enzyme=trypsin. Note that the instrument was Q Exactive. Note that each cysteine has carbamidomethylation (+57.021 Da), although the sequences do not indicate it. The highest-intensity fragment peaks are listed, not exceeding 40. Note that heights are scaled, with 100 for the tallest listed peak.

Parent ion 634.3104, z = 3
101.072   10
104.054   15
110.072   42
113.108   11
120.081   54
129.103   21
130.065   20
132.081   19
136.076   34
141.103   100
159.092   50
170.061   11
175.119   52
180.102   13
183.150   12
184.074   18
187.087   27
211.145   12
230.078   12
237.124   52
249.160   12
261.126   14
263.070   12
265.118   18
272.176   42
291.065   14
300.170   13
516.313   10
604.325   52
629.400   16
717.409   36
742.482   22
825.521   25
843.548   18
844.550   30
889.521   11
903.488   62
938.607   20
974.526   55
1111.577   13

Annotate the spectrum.
175.119 [y_1 +R], 604.325 [y_5], 717.409 [y_6 +L], 903.488 [y_7 +W], 974.526 [y_8 +A], 1111.577 [y_9 +H], 300.170 [b_2 +LW], 272.176 [a_2], 230.078 [ND internal], 101.072 [immonium Q], 104.054 [immonium M], 110.072 [immonium H], 120.081 [immonium F], 159.092 [immonium W]

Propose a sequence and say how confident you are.
LWNDFNHAWLGMLQR, 99%